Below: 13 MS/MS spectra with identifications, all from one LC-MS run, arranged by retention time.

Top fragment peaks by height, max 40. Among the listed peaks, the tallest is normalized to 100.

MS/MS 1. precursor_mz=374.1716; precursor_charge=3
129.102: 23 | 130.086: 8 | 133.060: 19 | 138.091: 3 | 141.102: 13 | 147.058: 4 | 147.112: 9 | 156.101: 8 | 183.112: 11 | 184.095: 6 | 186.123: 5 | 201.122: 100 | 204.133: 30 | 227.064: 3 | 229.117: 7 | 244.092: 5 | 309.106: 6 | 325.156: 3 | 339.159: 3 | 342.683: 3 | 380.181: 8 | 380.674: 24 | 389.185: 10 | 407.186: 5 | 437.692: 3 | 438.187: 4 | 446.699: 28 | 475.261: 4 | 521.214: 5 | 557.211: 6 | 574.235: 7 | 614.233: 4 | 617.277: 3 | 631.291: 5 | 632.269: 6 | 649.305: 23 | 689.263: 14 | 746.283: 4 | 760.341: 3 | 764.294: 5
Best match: DLDQC[+71.0371]RDGK (90%)
Organism: Homo sapiens
Marked peaks:
147.112 → y1
204.133 → y2
475.261 → y4
649.305 → y5
325.156 → y5^2
389.185 → y6^2
446.699 → y7^2
229.117 → b2
129.102 → y1-H2O
130.086 → y1-NH3
186.123 → y2-H2O
631.291 → y5-H2O
760.341 → y6-NH3
380.181 → y6-H2O^2
380.674 → y6-NH3^2
437.692 → y7-H2O^2
438.187 → y7-NH3^2
201.122 → a2
244.092 → DQ internal
574.235 → DQC[+71.0371]R internal

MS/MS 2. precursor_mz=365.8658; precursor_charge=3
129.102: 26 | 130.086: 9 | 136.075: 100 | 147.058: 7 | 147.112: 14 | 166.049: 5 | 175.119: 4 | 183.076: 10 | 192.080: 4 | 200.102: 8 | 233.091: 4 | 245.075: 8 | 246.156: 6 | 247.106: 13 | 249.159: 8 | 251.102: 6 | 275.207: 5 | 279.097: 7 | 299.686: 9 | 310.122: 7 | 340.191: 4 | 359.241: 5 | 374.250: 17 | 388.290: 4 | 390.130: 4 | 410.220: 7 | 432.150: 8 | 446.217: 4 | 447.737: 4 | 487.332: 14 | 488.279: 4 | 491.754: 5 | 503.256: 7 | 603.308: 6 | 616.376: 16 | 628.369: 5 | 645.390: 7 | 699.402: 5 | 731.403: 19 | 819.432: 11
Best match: LYC[+71.0371]QELKK (90%)
Organism: Homo sapiens
Marked peaks:
147.112 → y1
275.207 → y2
388.290 → y3
645.390 → y5
819.432 → y6
410.220 → y6^2
491.754 → y7^2
129.102 → y1-H2O
130.086 → y1-NH3
628.369 → y5-NH3
249.159 → a2
432.150 → C[+71.0371]QE internal
136.075 → imm. Y
Apparently also in the isolation window: AQYDELARK, 3+, precursor 365.19. Ions: b2 200.102, y3 374.250, y4 487.332, y5 616.376, y6 731.403

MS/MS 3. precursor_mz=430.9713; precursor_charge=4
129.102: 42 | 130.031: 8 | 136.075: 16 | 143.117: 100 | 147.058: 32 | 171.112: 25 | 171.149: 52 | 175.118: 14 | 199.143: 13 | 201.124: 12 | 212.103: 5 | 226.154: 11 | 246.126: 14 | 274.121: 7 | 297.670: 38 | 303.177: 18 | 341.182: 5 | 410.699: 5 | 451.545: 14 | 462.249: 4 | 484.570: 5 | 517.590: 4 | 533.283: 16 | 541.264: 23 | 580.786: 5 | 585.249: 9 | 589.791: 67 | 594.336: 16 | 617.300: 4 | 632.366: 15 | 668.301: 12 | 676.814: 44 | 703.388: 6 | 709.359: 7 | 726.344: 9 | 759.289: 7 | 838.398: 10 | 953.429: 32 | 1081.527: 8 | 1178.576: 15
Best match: AVVVC[+71.0371]PKDEDYKQR (90%)
Organism: Homo sapiens
Marked peaks:
175.118 → y1
303.177 → y2
594.336 → y4
297.670 → y4^2
709.359 → y5
838.398 → y6
953.429 → y7
1081.527 → y8
541.264 → y8^2
1178.576 → y9
589.791 → y9^2
676.814 → y10^2
451.545 → y10^3
726.344 → y11^2
484.570 → y11^3
517.590 → y12^3
171.112 → b2
410.699 → y6-H2O^2
580.786 → y9-H2O^2
668.301 → y10-NH3^2
143.117 → a2
171.149 → VV-CO internal
199.143 → VV internal
226.154 → PK internal
246.126 → VC[+71.0371]-CO internal
274.121 → VC[+71.0371] internal
341.182 → PKD internal
585.249 → PKDED internal
136.075 → imm. Y

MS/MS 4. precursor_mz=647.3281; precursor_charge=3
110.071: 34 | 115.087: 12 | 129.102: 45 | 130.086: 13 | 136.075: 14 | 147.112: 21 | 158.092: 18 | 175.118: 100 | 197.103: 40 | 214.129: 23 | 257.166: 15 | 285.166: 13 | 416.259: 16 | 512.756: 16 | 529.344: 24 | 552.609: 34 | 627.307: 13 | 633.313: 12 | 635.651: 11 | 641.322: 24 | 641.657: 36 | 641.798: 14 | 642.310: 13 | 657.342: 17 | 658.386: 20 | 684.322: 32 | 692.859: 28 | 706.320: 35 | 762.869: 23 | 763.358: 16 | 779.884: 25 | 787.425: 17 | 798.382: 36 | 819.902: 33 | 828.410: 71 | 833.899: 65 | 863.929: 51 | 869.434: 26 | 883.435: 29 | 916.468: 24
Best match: GRAPC[+71.0371]AGPSREEELAAVR (90%)
Organism: Homo sapiens
Marked peaks:
175.118 → y1
416.259 → y4
529.344 → y5
658.386 → y6
787.425 → y7
916.468 → y8
657.342 → y12^2
692.859 → y13^2
779.884 → y14^2
828.410 → y15^2
552.609 → y15^3
863.929 → y16^2
214.129 → b2
285.166 → b3
627.307 → b6
684.322 → b7
512.756 → b10^2
641.798 → b12^2
706.320 → b13^2
762.869 → b14^2
798.382 → b15^2
833.899 → b16^2
883.435 → b17^2
158.092 → y1-NH3
819.902 → y15-NH3^2
197.103 → b2-NH3
763.358 → b8-H2O
641.322 → precursor-H2O^3
641.657 → precursor-NH3^3

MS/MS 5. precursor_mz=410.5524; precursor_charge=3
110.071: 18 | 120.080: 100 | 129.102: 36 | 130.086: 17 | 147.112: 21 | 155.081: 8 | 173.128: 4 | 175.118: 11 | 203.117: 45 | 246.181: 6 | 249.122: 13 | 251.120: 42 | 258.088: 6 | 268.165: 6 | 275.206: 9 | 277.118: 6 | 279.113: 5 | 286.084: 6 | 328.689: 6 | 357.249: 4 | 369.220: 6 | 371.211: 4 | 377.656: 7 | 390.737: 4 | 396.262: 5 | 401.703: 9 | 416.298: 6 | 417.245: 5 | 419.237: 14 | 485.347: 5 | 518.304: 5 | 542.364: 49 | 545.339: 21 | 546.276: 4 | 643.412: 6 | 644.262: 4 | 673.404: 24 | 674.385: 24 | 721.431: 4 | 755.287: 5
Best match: QC[+71.0371]FHGQVLVK (90%)
Organism: Homo sapiens
Marked peaks:
147.112 → y1
246.181 → y2
643.412 → y6
390.737 → y7^2
644.262 → b5
129.102 → y1-H2O
130.086 → y1-NH3
286.084 → b2-NH3
755.287 → b6-NH3
377.656 → b6-H2O^2
110.071 → imm. H
120.080 → imm. F

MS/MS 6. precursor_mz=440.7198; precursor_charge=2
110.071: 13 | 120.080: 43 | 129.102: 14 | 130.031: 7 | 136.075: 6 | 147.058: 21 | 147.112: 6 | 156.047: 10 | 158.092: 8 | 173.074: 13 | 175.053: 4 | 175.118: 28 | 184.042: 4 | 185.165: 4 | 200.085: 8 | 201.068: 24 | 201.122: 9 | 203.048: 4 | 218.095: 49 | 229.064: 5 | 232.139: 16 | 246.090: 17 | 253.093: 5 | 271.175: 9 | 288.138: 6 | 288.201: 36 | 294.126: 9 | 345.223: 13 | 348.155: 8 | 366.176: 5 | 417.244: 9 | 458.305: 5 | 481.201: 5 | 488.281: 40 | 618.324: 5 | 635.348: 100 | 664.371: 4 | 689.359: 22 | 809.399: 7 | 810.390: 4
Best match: AC[+71.0371]FAELR (90%)
Organism: Homo sapiens
Marked peaks:
175.118 → y1
288.201 → y2
417.244 → y3
488.281 → y4
635.348 → y5
809.399 → y6
246.090 → b2
158.092 → y1-NH3
271.175 → y2-NH3
618.324 → y5-NH3
218.095 → a2
348.155 → FAE internal
120.080 → imm. F

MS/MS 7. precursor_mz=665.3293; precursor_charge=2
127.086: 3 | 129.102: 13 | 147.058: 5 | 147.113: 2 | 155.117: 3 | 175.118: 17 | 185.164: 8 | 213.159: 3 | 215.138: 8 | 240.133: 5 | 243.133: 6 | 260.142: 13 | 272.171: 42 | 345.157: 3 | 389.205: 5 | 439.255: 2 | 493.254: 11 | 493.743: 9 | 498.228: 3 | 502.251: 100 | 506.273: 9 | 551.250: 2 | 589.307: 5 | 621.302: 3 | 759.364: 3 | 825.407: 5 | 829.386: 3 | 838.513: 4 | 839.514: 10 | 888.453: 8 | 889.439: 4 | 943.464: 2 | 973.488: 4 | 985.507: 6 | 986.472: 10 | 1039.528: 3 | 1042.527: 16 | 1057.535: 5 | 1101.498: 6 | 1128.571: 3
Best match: C[+71.0371]LGPPTTPGPYR (90%)
Organism: Homo sapiens
Marked peaks:
175.118 → y1
589.307 → y5
888.453 → y8
985.507 → y9
493.254 → y9^2
1042.527 → y10
345.157 → b3
147.058 → a1
260.142 → a2

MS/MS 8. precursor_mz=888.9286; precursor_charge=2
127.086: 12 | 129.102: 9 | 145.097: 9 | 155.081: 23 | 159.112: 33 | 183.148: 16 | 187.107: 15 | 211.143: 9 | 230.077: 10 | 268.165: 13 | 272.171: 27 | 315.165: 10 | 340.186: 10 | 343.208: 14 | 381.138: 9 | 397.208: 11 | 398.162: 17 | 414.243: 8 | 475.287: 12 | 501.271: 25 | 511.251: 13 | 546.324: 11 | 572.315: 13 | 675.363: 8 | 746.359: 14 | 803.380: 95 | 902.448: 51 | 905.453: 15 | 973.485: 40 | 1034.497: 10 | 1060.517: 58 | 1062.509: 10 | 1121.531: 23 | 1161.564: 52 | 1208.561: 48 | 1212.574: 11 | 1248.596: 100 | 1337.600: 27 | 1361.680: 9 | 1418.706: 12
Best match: SVGDGLSTSAVGC[+71.0371]ASAAPR (90%)
Organism: Homo sapiens
Marked peaks:
272.171 → y2
343.208 → y3
414.243 → y4
501.271 → y5
572.315 → y6
746.359 → y7
803.380 → y8
902.448 → y9
973.485 → y10
1060.517 → y11
1161.564 → y12
1248.596 → y13
1361.680 → y14
1418.706 → y15
187.107 → b2
398.162 → b5-H2O
511.251 → b6-H2O
159.112 → a2
230.077 → GDG internal
315.165 → SAVG internal

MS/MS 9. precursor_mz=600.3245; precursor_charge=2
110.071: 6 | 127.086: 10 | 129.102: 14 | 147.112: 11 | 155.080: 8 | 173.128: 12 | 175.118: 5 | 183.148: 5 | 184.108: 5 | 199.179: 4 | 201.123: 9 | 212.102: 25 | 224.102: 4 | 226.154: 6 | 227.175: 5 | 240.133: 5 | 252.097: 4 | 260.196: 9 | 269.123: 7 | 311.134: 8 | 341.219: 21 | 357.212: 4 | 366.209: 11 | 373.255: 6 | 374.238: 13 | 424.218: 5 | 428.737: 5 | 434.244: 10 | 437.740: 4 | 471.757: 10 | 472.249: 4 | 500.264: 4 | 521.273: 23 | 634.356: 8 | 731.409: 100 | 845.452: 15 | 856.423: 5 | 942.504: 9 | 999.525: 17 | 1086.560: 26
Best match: ISGPNPLSC[+71.0371]LK (90%)
Organism: Homo sapiens
Marked peaks:
147.112 → y1
260.196 → y2
434.244 → y3
521.273 → y4
634.356 → y5
731.409 → y6
366.209 → y6^2
845.452 → y7
942.504 → y8
471.757 → y8^2
999.525 → y9
500.264 → y9^2
1086.560 → y10
201.123 → b2
129.102 → y1-H2O
240.133 → b3-H2O
173.128 → a2
127.086 → GP-CO internal
155.080 → GP internal
184.108 → PN-CO internal
212.102 → PN internal
269.123 → GPN internal

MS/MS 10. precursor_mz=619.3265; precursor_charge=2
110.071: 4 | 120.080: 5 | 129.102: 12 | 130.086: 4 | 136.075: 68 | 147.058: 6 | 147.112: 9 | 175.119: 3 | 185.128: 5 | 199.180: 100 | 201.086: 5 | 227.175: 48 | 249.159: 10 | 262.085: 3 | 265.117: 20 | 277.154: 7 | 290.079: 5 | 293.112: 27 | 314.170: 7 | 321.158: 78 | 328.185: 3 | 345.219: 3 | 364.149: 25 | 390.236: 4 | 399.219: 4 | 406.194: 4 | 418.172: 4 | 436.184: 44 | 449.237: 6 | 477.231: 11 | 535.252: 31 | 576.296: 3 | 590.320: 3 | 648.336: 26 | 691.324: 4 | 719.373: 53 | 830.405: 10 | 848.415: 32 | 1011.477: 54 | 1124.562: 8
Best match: LLYEALVDC[+71.0371]K (90%)
Organism: Homo sapiens
Marked peaks:
147.112 → y1
321.158 → y2
436.184 → y3
535.252 → y4
648.336 → y5
719.373 → y6
848.415 → y7
1011.477 → y8
1124.562 → y9
227.175 → b2
390.236 → b3
590.320 → b5
129.102 → y1-H2O
130.086 → y1-NH3
418.172 → y3-H2O
830.405 → y7-H2O
199.180 → a2
185.128 → AL internal
201.086 → EA internal
249.159 → LY-CO internal
262.085 → DC[+71.0371]-CO internal
265.117 → YE-CO internal
277.154 → LY internal
290.079 → DC[+71.0371] internal
293.112 → YE internal
314.170 → EAL internal
328.185 → LVD internal
364.149 → YEA internal
406.194 → LYE internal
477.231 → LYEA internal
136.075 → imm. Y

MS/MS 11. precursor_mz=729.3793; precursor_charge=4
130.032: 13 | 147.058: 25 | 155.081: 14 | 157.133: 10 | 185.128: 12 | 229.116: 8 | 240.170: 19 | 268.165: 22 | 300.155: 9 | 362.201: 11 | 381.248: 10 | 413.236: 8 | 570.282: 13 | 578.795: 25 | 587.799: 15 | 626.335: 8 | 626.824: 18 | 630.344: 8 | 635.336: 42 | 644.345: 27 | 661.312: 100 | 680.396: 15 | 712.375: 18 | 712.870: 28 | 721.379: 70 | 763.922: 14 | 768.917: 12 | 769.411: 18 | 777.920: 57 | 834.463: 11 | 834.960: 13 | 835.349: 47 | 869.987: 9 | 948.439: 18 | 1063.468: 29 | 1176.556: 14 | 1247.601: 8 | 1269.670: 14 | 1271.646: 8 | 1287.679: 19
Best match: QVASHVGLHSASIPGILALDLC[+71.0371]PSDTNK (90%)
Organism: Homo sapiens
Marked peaks:
362.201 → y3
661.312 → y6
835.349 → y7
948.439 → y8
1063.468 → y9
1176.556 → y10
1247.601 → y11
587.799 → b12^2
1287.679 → b13
644.345 → b13^2
721.379 → b15^2
777.920 → b16^2
834.463 → b17^2
869.987 → b18^2
578.795 → b12-H2O^2
1269.670 → b13-H2O
635.336 → b13-H2O^2
712.375 → b15-H2O^2
712.870 → b15-NH3^2
768.917 → b16-H2O^2
769.411 → b16-NH3^2
155.081 → PG internal
157.133 → LA-CO internal
185.128 → LA internal
229.116 → LD internal
268.165 → IPG internal
300.155 → ALD internal
381.248 → IPGI internal
413.236 → LALD internal
834.960 → b17^2+i

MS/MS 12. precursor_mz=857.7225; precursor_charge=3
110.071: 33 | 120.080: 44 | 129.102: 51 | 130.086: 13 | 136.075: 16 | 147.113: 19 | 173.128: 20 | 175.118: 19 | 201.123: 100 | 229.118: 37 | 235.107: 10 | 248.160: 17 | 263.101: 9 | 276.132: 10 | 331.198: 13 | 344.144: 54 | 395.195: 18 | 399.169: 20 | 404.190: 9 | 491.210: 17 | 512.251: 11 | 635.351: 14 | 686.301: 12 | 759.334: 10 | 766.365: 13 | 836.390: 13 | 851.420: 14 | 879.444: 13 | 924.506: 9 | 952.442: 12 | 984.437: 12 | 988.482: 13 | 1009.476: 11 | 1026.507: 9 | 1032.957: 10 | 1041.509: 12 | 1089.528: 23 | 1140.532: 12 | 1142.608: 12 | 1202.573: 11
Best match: DIDFLKEEEHDC[+71.0371]FLEEIM[+15.9949]TK (90%)
Organism: Homo sapiens
Marked peaks:
147.113 → y1
248.160 → y2
395.195 → y3
766.365 → y6
879.444 → y7
1026.507 → y8
984.437 → y15^2
229.118 → b2
344.144 → b3
491.210 → b4
686.301 → b11^2
129.102 → y1-H2O
130.086 → y1-NH3
331.198 → y3-CH4SO
952.442 → y15-CH4SO^2
201.123 → a2
836.390 → precursor-CH4SO^3
235.107 → DF-CO internal
263.101 → DF internal
110.071 → imm. H
120.080 → imm. F

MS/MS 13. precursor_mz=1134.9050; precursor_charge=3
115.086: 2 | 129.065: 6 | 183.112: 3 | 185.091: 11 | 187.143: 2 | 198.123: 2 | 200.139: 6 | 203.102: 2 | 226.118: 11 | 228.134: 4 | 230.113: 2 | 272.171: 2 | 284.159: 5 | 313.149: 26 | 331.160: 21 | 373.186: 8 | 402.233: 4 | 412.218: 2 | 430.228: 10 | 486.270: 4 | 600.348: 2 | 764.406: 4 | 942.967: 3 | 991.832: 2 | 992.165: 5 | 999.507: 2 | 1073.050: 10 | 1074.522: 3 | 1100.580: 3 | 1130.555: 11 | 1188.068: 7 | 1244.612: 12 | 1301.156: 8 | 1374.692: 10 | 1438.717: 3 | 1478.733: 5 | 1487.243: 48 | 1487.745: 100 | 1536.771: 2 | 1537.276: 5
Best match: TTQVPQFILDDFIQNDRAAEC[+71.0371]NIVVTQPR (90%)
Organism: Homo sapiens
Marked peaks:
272.171 → y2
600.348 → y5
1100.580 → y9
764.406 → y13^2
942.967 → y16^2
999.507 → y17^2
1073.050 → y18^2
1130.555 → y19^2
1188.068 → y20^2
1244.612 → y21^2
1301.156 → y22^2
1374.692 → y23^2
1438.717 → y24^2
1487.243 → y25^2
1536.771 → y26^2
203.102 → b2
331.160 → b3
430.228 → b4
1478.733 → y25-NH3^2
185.091 → b2-H2O
313.149 → b3-H2O
412.218 → b4-H2O
402.233 → a4
198.123 → PQ-CO internal
200.139 → QV-CO internal
226.118 → PQ internal
228.134 → QV internal
230.113 → TQ internal
373.186 → PQF internal
486.270 → PQFI internal
1487.745 → y25^2+i
1537.276 → y26^2+i

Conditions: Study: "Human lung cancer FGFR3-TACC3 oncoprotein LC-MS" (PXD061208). Species: Homo sapiens. RIPA lysis, anti-FLAG M2 bead immunoprecipitation, FASP trypsin digestion; nanoLC (C18, 60 min gradient) on Orbitrap Exploris 480 with FAIMS (-40/-60 V), DDA HCD, label-free. Sample conditions: strain: A549; material: cell lysate immunoprecipitate; genotype: FGFR3 overexpression; extract: anti-FLAG immunoprecipitation. For digestion, trypsin was used. Fragmentation by HCD; spectra measured on Orbitrap Exploris 480.